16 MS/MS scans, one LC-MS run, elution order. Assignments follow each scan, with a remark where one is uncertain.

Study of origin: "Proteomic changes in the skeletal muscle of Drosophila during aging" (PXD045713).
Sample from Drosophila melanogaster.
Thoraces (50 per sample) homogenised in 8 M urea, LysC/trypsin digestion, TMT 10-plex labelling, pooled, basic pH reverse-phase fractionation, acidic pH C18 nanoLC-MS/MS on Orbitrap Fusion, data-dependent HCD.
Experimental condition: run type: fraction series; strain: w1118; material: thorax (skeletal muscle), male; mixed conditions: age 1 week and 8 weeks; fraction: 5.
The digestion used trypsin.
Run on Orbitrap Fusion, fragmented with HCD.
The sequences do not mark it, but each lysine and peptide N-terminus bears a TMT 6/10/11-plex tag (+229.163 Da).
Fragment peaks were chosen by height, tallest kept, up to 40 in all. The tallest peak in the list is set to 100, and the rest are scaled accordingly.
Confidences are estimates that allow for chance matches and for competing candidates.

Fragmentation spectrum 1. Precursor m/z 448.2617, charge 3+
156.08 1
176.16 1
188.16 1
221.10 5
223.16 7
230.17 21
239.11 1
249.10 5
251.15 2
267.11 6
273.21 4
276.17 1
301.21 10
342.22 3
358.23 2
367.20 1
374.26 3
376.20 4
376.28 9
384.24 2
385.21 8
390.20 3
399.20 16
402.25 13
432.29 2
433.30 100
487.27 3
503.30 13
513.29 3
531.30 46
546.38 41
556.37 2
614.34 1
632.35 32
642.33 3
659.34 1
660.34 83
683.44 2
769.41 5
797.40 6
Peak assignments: 376.28 = y(1) | 433.30 = y(2) | 546.38 = y(3) | 683.44 = y(4) | 342.22 = y(4)²⁺ | 301.21 = b(1) | 402.25 = b(2) | 531.30 = b(3) | 660.34 = b(4) | 797.40 = b(5) | 399.20 = b(5)²⁺ | 384.24 = b(2)-H2O | 513.29 = b(3)-H2O | 642.33 = b(4)-H2O | 390.20 = b(5)-H2O²⁺ | 273.21 = a(1) | 374.26 = a(2) | 503.30 = a(3) | 632.35 = a(4) | 769.41 = a(5) | 223.16 = int HI-CO | 239.11 = int EH-CO | 249.10 = int EH-H2O | 251.15 = int HI | 267.11 = int EH | 230.17 = intact tag
Match: ATEEHIGK, probability 99%
Error: -1.9 ppm
Intensity explained: 93%
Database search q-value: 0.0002
Protein match: MAP/microtubule affinity-regulating kinase 3 (par-1, A1ZBL9)
Organism: Drosophila melanogaster

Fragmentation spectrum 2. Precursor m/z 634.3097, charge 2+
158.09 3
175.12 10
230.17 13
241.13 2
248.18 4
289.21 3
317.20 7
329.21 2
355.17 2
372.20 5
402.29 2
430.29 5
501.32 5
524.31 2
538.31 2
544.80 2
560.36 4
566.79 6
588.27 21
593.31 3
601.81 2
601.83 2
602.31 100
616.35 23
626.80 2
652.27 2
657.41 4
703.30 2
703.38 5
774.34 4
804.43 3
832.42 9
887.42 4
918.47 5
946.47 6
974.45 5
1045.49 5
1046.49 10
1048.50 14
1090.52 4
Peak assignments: 175.12 = y(1) | 652.27 = y(5) | 317.20 = b(1) | 430.29 = b(2) | 501.32 = b(3) | 616.35 = b(4) | 703.38 = b(5) | 832.42 = b(6) | 946.47 = b(7) | 158.09 = y(1)-NH3 | 372.20 = y(3)-CH4SO | 588.27 = y(5)-CH4SO | 703.30 = y(6)-CH4SO | 774.34 = y(7)-CH4SO | 887.42 = y(8)-CH4SO | 289.21 = a(1) | 402.29 = a(2) | 804.43 = a(6) | 918.47 = a(7) | 602.31 = precursor-CH4SO²⁺ | 230.17 = intact tag
Match: SLADSENM[+15.9949]R, probability 99%
Error: -2.3 ppm
Intensity explained: 75%
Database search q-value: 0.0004

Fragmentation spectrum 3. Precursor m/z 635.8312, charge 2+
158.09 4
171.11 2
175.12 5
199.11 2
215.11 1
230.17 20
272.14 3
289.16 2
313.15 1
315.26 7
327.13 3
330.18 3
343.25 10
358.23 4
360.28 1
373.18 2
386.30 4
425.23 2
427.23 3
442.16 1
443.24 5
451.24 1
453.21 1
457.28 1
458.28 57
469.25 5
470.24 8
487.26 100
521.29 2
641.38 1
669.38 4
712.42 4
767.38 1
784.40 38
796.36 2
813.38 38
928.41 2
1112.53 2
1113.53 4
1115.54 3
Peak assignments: 175.12 = y(1) | 289.16 = y(3) | 487.26 = y(5) | 813.38 = y(8) | 928.41 = y(9) | 343.25 = b(1) | 458.28 = b(2) | 669.38 = b(4) | 784.40 = b(5) | 158.09 = y(1)-NH3 | 215.11 = y(2)-NH3 | 272.14 = y(3)-NH3 | 373.18 = y(4)-NH3 | 469.25 = y(5)-H2O | 470.24 = y(5)-NH3 | 796.36 = y(8)-NH3 | 767.38 = b(5)-NH3 | 315.26 = a(1) | 641.38 = a(4) | 171.11 = int PT-CO | 199.11 = int PT | 313.15 = int PTGG | 327.13 = int DPN | 442.16 = int DPND | 230.17 = intact tag
Match: LDPNDPTGGR, probability 99%
Error: -3.0 ppm
Intensity explained: 89%
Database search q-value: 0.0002
Protein match: Crossveinless d (cv-d, Q9VF24)
Organism: Drosophila melanogaster

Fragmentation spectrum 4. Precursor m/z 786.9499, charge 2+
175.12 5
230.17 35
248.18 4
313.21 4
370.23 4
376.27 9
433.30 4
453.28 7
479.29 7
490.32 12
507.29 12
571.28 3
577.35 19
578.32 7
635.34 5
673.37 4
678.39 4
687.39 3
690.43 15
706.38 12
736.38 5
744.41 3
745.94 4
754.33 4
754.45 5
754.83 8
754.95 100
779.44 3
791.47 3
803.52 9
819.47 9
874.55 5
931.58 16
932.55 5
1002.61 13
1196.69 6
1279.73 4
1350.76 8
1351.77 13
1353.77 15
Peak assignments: 376.27 = y(1) | 433.30 = y(2) | 490.32 = y(3) | 577.35 = y(4) | 690.43 = y(5) | 803.52 = y(6) | 874.55 = y(7) | 931.58 = y(8) | 1002.61 = y(9) | 1196.69 = y(11) | 571.28 = b(3) | 370.23 = b(2)-CH4SO | 507.29 = b(3)-CH4SO | 578.32 = b(4)-CH4SO | 635.34 = b(5)-CH4SO | 706.38 = b(6)-CH4SO | 819.47 = b(7)-CH4SO | 932.55 = b(8)-CH4SO | 754.95 = precursor-CH4SO²⁺ | 230.17 = intact tag
Match: M[+15.9949]GHAGAIISGGK, probability 99%
Error: -0.4 ppm
Intensity explained: 73%
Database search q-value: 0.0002

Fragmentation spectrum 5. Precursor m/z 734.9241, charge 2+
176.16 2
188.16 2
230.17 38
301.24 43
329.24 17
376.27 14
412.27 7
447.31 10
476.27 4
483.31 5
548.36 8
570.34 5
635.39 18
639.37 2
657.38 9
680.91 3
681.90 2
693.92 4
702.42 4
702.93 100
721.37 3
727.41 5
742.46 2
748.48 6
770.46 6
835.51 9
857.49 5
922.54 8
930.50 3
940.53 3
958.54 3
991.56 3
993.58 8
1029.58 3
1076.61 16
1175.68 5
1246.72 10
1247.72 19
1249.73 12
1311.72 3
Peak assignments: 376.27 = y(1) | 447.31 = y(2) | 548.36 = y(3) | 635.39 = y(4) | 748.48 = y(5) | 835.51 = y(6) | 922.54 = y(7) | 993.58 = y(8) | 329.24 = b(1) | 476.27 = b(2) | 721.37 = b(5) | 1076.61 = y(9)-CH4SO | 412.27 = b(2)-CH4SO | 483.31 = b(3)-CH4SO | 570.34 = b(4)-CH4SO | 657.38 = b(5)-CH4SO | 770.46 = b(6)-CH4SO | 857.49 = b(7)-CH4SO | 958.54 = b(8)-CH4SO | 1029.58 = b(9)-CH4SO | 301.24 = a(1) | 702.93 = precursor-CH4SO²⁺ | 230.17 = intact tag
Match: VM[+15.9949]ASSISTAK, probability 99%
Error: -2.5 ppm
Intensity explained: 80%
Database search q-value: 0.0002
Protein match: 3'(2'),5'-bisphosphate nucleotidase 1 (Dmel\CG7789, Q9VAG9)
Organism: Drosophila melanogaster

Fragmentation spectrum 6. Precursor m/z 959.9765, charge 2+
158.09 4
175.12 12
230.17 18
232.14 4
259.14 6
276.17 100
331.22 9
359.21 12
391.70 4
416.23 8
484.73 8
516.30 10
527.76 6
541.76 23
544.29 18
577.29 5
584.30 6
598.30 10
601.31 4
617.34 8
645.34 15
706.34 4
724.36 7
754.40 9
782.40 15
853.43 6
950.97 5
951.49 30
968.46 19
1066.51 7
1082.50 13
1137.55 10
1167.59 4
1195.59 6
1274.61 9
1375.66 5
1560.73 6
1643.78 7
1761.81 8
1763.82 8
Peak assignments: 175.12 = y(1) | 276.17 = y(2) | 577.29 = y(5) | 724.36 = y(6) | 951.49 = y(8) | 1066.51 = y(9) | 1137.55 = y(10) | 1274.61 = y(11) | 1375.66 = y(12) | 1560.73 = y(14) | 359.21 = b(1) | 416.23 = b(2) | 544.29 = b(3) | 645.34 = b(4) | 782.40 = b(5) | 853.43 = b(6) | 968.46 = b(7) | 484.73 = b(7)²⁺ | 1082.50 = b(8) | 541.76 = b(8)²⁺ | 1195.59 = b(9) | 598.30 = b(9)²⁺ | 1643.78 = b(13) | 158.09 = y(1)-NH3 | 259.14 = y(2)-NH3 | 331.22 = a(1) | 516.30 = a(3) | 617.34 = a(4) | 754.40 = a(5) | 1167.59 = a(9) | 950.97 = precursor-H2O²⁺ | 230.17 = intact tag
Match: EGQTHADNIFSVDTR, probability 99%
Error: +0.0 ppm
Intensity explained: 91%
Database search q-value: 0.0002

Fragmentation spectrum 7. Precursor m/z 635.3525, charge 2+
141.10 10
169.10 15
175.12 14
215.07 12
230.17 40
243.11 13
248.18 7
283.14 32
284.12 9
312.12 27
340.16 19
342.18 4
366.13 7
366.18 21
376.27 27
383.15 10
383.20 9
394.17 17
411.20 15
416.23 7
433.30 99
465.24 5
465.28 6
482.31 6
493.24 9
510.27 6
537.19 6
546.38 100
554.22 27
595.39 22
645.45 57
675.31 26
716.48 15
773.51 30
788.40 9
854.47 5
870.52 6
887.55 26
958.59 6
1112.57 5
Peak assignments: 175.12 = y(1) | 482.31 = y(4) | 595.39 = y(5) | 854.47 = y(8) | 416.23 = b(2) | 675.31 = b(5) | 788.40 = b(6) | 465.28 = y(4)-NH3 | 230.17 = intact tag
Match: ADGSDLPPLR, probability 90%
Error: -1.8 ppm
Intensity explained: 17%
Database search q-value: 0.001

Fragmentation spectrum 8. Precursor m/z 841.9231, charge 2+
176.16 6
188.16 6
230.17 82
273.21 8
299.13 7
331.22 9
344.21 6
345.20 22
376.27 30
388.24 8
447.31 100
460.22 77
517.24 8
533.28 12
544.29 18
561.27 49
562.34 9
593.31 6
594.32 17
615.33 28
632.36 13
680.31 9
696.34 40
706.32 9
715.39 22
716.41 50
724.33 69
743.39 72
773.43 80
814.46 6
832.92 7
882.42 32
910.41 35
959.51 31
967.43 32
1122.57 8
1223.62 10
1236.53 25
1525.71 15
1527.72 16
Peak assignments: 376.27 = y(1) | 447.31 = y(2) | 562.34 = y(3) | 716.41 = y(5) | 773.43 = y(6) | 959.51 = y(7) | 1122.57 = y(8) | 1223.62 = y(9) | 345.20 = b(1) | 460.22 = b(2) | 561.27 = b(3) | 724.33 = b(4) | 910.41 = b(5) | 967.43 = b(6) | 1236.53 = b(9) | 706.32 = b(4)-H2O | 533.28 = a(3) | 696.34 = a(4) | 882.42 = a(5) | 832.92 = precursor-H2O²⁺ | 230.17 = intact tag
Match: DDTYWGPGDAK, probability 99%
Error: -2.2 ppm
Intensity explained: 74%
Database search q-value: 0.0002
Protein match: Epoxide hydrolase (Jheh3, A0A023SGM0)
Organism: Drosophila melanogaster

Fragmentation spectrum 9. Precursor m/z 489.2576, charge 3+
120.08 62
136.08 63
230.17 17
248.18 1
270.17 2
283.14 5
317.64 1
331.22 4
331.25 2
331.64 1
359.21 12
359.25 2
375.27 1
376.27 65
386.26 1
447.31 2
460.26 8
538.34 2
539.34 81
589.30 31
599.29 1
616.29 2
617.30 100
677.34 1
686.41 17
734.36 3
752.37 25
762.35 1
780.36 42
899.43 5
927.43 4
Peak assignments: 376.27 = y(1) | 539.34 = y(2) | 270.17 = y(2)²⁺ | 686.41 = y(3) | 359.21 = b(1) | 617.30 = b(3) | 780.36 = b(4) | 927.43 = b(5) | 359.25 = y(1)-NH3 | 599.29 = b(3)-H2O | 762.35 = b(4)-H2O | 331.22 = a(1) | 460.26 = a(2) | 589.30 = a(3) | 752.37 = a(4) | 899.43 = a(5) | 120.08 = imm F | 136.08 = imm Y | 230.17 = intact tag
Match: EEEYFYK, probability 95%
Error: -2.2 ppm
Intensity explained: 96%
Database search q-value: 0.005

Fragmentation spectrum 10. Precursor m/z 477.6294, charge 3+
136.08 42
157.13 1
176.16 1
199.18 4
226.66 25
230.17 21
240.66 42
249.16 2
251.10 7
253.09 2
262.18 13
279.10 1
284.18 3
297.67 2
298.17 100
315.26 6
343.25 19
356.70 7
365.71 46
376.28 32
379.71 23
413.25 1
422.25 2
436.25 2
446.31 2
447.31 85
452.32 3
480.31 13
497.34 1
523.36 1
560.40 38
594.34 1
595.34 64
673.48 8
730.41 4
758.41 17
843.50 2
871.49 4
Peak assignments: 376.28 = y(1) | 447.31 = y(2) | 560.40 = y(3) | 673.48 = y(4) | 343.25 = b(1) | 480.31 = b(2) | 240.66 = b(2)²⁺ | 595.34 = b(3) | 298.17 = b(3)²⁺ | 758.41 = b(4) | 379.71 = b(4)²⁺ | 871.49 = b(5) | 436.25 = b(5)²⁺ | 315.26 = a(1) | 452.32 = a(2) | 730.41 = a(4) | 843.50 = a(5) | 251.10 = int DY-CO | 253.09 = int HD | 279.10 = int DY | 136.08 = imm Y | 230.17 = intact tag
Match: LHDYLIAK, probability 99%
Error: -2.4 ppm
Intensity explained: 82%
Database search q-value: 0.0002
Protein match: Apolipophorins (apolpp, Q9V496)
Organism: Drosophila melanogaster

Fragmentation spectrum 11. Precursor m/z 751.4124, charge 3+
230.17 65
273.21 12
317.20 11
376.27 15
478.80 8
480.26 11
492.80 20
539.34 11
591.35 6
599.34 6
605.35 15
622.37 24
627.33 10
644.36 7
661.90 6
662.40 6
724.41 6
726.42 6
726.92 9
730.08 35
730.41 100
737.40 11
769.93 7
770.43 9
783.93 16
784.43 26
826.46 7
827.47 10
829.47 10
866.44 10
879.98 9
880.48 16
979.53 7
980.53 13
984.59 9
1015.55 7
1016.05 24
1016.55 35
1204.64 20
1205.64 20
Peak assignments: 376.27 = y(1) | 539.34 = y(2) | 317.20 = b(1) | 480.26 = b(2) | 627.33 = b(3) | 984.59 = b(4) | 492.80 = b(4)²⁺ | 605.35 = b(6)²⁺ | 661.90 = b(7)²⁺ | 726.42 = b(8)²⁺ | 783.93 = b(9)²⁺ | 622.37 = y(3)-CH4SO | 737.40 = y(4)-CH4SO | 866.44 = y(5)-CH4SO | 979.53 = y(6)-CH4SO | 1204.64 = y(8)-CH4SO | 599.34 = a(3) | 730.08 = precursor-CH4SO³⁺ | 230.17 = intact tag | 662.40 = b(7)²⁺ M+1 | 726.92 = b(8)²⁺ M+1 | 784.43 = b(9)²⁺ M+1 | 1205.64 = y(8)-CH4SO M+1
Match: SYFKPQLEDM[+15.9949]YK, probability 99%
Error: -0.6 ppm
Intensity explained: 56%
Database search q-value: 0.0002

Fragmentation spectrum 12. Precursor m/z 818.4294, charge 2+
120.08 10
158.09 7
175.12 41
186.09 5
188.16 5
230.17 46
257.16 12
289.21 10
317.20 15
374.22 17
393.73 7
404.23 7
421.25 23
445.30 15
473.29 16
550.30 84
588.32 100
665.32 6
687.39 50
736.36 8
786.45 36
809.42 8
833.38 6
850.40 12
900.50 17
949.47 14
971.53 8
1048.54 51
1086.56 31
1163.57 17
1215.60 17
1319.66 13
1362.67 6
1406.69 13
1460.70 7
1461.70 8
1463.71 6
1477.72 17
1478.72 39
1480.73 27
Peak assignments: 175.12 = y(1) | 421.25 = y(3) | 550.30 = y(4) | 665.32 = y(5) | 736.36 = y(6) | 850.40 = y(7) | 949.47 = y(8) | 1048.54 = y(9) | 1163.57 = y(10) | 1319.66 = y(12) | 317.20 = b(1) | 374.22 = b(2) | 473.29 = b(3) | 588.32 = b(4) | 687.39 = b(5) | 786.45 = b(6) | 900.50 = b(7) | 971.53 = b(8) | 1086.56 = b(9) | 1215.60 = b(10) | 1362.67 = b(11) | 158.09 = y(1)-NH3 | 257.16 = y(2)-NH3 | 404.23 = y(3)-NH3 | 833.38 = y(7)-NH3 | 289.21 = a(1) | 445.30 = a(3) | 809.42 = precursor-H2O²⁺ | 186.09 = int NA | 120.08 = imm F | 230.17 = intact tag
Match: SGVDVVNADEFVR, probability 99%
Error: -1.5 ppm
Intensity explained: 85%
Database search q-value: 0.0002
Protein match: Uncharacterized protein CG43427 (CG43427, Q0KIC3)
Organism: Drosophila melanogaster

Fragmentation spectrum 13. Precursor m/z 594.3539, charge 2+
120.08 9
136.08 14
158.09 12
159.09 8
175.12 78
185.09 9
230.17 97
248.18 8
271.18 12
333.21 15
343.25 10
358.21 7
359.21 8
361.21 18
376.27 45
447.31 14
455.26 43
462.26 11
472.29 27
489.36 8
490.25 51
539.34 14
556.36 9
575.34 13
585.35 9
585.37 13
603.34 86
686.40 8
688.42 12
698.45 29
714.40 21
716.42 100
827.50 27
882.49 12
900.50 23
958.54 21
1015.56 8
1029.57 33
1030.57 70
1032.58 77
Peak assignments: 175.12 = y(1) | 472.29 = y(4) | 585.37 = y(5) | 698.45 = y(6) | 827.50 = y(7) | 361.21 = b(1) | 490.25 = b(2) | 603.34 = b(3) | 716.42 = b(4) | 900.50 = b(6) | 158.09 = y(1)-NH3 | 271.18 = y(2)-NH3 | 358.21 = y(3)-NH3 | 455.26 = y(4)-NH3 | 882.49 = b(6)-H2O | 333.21 = a(1) | 462.26 = a(2) | 575.34 = a(3) | 688.42 = a(4) | 585.35 = precursor-H2O²⁺ | 185.09 = int PS | 230.17 = intact tag
Match: MELLPSIR, probability 99%
Error: -1.2 ppm
Intensity explained: 65%
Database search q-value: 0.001

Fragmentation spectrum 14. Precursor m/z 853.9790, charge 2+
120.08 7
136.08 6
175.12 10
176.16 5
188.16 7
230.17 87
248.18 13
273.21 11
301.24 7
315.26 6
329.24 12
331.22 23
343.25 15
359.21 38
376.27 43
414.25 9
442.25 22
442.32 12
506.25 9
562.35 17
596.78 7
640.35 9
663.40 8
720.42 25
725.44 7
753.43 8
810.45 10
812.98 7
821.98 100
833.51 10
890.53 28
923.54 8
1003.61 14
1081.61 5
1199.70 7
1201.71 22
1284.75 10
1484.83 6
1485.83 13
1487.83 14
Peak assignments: 376.27 = y(1) | 562.35 = y(2) | 663.40 = y(3) | 720.42 = y(4) | 833.51 = y(5) | 890.53 = y(6) | 1003.61 = y(7) | 1201.71 = y(9) | 359.21 = b(1) | 506.25 = b(2) | 1284.75 = y(10)-CH4SO | 442.25 = b(2)-CH4SO | 640.35 = b(4)-CH4SO | 753.43 = b(5)-CH4SO | 810.45 = b(6)-CH4SO | 923.54 = b(7)-CH4SO | 1081.61 = b(9)-CH4SO | 331.22 = a(1) | 821.98 = precursor-CH4SO²⁺ | 230.17 = intact tag
Match: EM[+15.9949]PTLGLGTWK, probability 99%
Error: -2.6 ppm
Intensity explained: 73%
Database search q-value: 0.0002
Protein match: LD24696p (Ar4, Q7JVH6)
Organism: Drosophila melanogaster

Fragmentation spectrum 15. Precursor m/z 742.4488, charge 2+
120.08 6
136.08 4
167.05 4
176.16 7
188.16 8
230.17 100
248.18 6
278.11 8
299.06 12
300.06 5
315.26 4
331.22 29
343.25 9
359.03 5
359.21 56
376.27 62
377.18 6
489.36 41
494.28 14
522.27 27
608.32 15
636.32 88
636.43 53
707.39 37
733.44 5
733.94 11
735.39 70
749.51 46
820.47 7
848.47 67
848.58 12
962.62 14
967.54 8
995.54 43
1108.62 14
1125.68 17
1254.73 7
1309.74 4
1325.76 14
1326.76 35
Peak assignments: 376.27 = y(1) | 489.36 = y(2) | 636.43 = y(3) | 749.51 = y(4) | 848.58 = y(5) | 962.62 = y(6) | 1125.68 = y(7) | 359.21 = b(1) | 522.27 = b(2) | 636.32 = b(3) | 735.39 = b(4) | 848.47 = b(5) | 995.54 = b(6) | 1108.62 = b(7) | 331.22 = a(1) | 494.28 = a(2) | 608.32 = a(3) | 707.39 = a(4) | 820.47 = a(5) | 967.54 = a(6) | 733.44 = precursor-H2O²⁺ | 733.94 = precursor-NH3²⁺ | 278.11 = int YN | 377.18 = int YNV | 120.08 = imm F | 136.08 = imm Y | 230.17 = intact tag
Match: EYNVLFLK, probability 99%
Error: -1.4 ppm
Intensity explained: 88%
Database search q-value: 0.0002

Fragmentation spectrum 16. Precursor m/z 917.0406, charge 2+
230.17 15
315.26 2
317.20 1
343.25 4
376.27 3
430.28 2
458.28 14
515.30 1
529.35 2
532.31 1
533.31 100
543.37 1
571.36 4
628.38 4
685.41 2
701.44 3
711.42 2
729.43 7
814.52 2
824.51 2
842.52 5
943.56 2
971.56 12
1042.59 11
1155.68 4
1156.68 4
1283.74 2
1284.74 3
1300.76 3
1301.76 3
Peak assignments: 376.27 = y(1) | 317.20 = b(1) | 430.28 = b(2) | 529.35 = b(3) | 230.17 = intact tag
Match: SLVPDVYNLNLK, probability 55%; else SAQGRIEELRSK isolated at M+1, probability 10%; else something else, probability 35%
The evidence is split between these peptides.